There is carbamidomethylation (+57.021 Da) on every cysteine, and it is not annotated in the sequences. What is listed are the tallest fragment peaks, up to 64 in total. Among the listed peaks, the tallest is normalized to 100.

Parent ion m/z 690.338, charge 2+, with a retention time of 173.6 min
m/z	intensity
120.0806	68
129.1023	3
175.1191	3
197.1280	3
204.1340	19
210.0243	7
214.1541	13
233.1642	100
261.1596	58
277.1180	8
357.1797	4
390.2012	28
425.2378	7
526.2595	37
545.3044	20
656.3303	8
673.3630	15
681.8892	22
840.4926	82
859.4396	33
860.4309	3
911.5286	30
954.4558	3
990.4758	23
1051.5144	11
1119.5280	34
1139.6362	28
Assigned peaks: y2 204.1340, y5 545.3044, y6 673.3630, y7 859.4396, y8 990.4758, y9 1119.5280, b2 261.1596, b3 390.2012, y1-H2O 129.1023, y6-NH3 656.3303, a2 233.1642, internal FE 277.1180, imm. F 120.0806
Sequence: LFEMWQNNLGK, probability 90%
Elemental formula: C63H94N16O17S
Theoretical neutral mass: 1378.6704 Da
Bonds covered: 6 of 10
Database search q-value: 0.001
From protein: Uncharacterized protein (PP_2190, Q88KU9)
Species: Pseudomonas putida
Precursor neutral mass: 1378.661 Da
Residues whose order the peaks leave open: L1-F2, N7-L9, G10-K11

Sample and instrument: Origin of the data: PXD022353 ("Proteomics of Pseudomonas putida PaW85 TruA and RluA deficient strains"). The specimen is from Pseudomonas putida KT2440. Conditions of this sample: strain: PaW85 (KT2440 isogenic); material: whole cells; genotype: truA deletion; medium: M9 glucose + casamino acids; time: mid-log phase. Proteolytic enzyme: trypsin. Measured on LTQ Orbitrap XL.